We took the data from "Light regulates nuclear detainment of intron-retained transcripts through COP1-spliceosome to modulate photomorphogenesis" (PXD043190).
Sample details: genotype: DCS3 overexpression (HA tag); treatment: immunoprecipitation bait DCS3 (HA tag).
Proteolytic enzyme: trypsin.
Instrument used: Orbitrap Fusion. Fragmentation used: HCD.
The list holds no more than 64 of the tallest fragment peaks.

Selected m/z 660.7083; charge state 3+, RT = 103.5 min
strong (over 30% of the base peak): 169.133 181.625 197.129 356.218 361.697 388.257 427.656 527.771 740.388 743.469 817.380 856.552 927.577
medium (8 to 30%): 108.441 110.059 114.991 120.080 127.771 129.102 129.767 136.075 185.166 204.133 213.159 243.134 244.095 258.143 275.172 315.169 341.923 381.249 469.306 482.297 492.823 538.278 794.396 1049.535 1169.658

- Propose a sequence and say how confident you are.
  PVLATGNSANQAIELLIQK
P(correct): 99%

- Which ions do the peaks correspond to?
  743.469: y6, 856.552: y7, 169.133: a2, 356.218: internal IEL, 927.577: y8, 197.129: b2, 388.257: y3, 740.388: b8, 469.306: internal IELL, 185.166: internal VL-CO, 275.172: y2, 381.249: b4, 258.143: y2-NH3, 482.297: b5, 243.134: internal IE, 129.102: y1-H2O, 794.396: b9-NH3, 213.159: internal VL